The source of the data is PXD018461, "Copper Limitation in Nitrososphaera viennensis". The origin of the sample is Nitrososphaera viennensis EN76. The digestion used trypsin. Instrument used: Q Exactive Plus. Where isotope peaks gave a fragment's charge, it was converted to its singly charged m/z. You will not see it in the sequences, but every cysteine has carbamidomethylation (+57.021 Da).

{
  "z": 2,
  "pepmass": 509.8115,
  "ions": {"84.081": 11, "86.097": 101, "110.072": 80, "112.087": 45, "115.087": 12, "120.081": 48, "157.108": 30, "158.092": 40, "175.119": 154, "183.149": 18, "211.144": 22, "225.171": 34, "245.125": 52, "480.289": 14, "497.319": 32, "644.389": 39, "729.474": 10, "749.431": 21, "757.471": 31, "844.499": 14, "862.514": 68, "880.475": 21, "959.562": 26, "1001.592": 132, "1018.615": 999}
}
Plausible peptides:
1. RLLNFLSR | 99%
PTMs: none; Theoretical neutral mass: 1017.6083 Da; Error: +0.1 ppm; Intensity explained: 83%; Bonds covered: 6 of 7; Organism: Nitrososphaera viennensis; Order not shown by the fragments: L3-N4
Peak labels: y1 at 175.119 | y6 at 749.431 | y7 at 862.514 | b4 at 497.319 | b5 at 644.389 | b6 at 757.471 | b7 at 844.499 | y1-H2O at 157.108 | y1-NH3 at 158.092 | y2-NH3 at 245.125 | b4-NH3 at 480.289 | a6 at 729.474 | precursor at 1018.615 | L/I immonium at 86.097 | R-NH3 immonium at 112.087 | F immonium at 120.081